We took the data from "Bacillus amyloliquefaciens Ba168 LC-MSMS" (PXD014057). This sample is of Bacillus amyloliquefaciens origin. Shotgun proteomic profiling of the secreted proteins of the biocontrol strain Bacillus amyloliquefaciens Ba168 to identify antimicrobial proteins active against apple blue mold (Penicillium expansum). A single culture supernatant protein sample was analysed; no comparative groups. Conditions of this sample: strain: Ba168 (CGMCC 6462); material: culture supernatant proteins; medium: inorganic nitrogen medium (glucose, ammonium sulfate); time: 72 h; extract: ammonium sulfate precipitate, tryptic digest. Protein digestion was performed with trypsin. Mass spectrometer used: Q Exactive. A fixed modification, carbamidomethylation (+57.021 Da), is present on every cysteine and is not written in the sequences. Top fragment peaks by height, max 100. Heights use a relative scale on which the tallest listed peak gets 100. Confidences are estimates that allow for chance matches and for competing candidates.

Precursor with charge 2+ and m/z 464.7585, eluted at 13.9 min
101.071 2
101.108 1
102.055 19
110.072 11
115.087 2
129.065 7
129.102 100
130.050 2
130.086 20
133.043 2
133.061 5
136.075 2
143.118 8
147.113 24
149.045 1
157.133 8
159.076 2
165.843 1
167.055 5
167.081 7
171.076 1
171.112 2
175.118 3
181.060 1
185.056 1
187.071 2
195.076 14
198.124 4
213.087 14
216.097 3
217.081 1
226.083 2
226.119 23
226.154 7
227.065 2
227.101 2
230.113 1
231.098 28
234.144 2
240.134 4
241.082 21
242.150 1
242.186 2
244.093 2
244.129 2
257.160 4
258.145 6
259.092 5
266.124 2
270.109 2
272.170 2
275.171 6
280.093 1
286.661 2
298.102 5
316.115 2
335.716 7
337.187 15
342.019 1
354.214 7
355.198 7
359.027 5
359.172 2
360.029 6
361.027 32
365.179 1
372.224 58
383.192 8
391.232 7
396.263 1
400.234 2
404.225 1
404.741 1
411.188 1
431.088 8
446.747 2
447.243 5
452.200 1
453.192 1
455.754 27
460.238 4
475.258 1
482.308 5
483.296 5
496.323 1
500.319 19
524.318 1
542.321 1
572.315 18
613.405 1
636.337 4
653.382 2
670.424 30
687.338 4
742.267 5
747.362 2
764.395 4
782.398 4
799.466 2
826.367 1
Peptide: EEGLKPQK
Certainty: 99%
Share of listed intensity explained: 67%
Backbone bonds with an ion: 7 of 7
Organism: Bacillus amyloliquefaciens
Neutral mass: 927.502 Da
Stretches of unproven order: none
Explained peaks: 101.071 -> immonium Q; 101.108 -> immonium K; 102.055 -> a1; 129.102 -> y1-H2O; 130.086 -> y1-NH3; 143.118 -> internal GL-CO; 147.113 -> y1; 159.076 -> internal EG-CO; 171.112 -> internal GL; 187.071 -> internal EG; 198.124 -> internal PQ-CO; 226.119 -> internal PQ; 226.154 -> internal KP; 231.098 -> a2; 241.082 -> b2-H2O; 242.150 -> y4-NH3²⁺; 242.186 -> internal LK; 257.160 -> y2-H2O; 258.145 -> y2-NH3; 259.092 -> b2; 275.171 -> y2; 298.102 -> b3-H2O; 316.115 -> b3; 335.716 -> y6²⁺; 354.214 -> y3-H2O; 355.198 -> y3-NH3; 372.224 -> y3; 383.192 -> b7-NH3²⁺; 391.232 -> y7-H2O²⁺; 396.263 -> internal GLKP; 400.234 -> y7²⁺; 411.188 -> b4-H2O; 455.754 -> precursor-H2O²⁺; 482.308 -> y4-H2O; 483.296 -> y4-NH3; 500.319 -> y4; 613.405 -> y5; 636.337 -> b6-H2O; 670.424 -> y6; 764.395 -> b7-H2O; 782.398 -> b7; 799.466 -> y7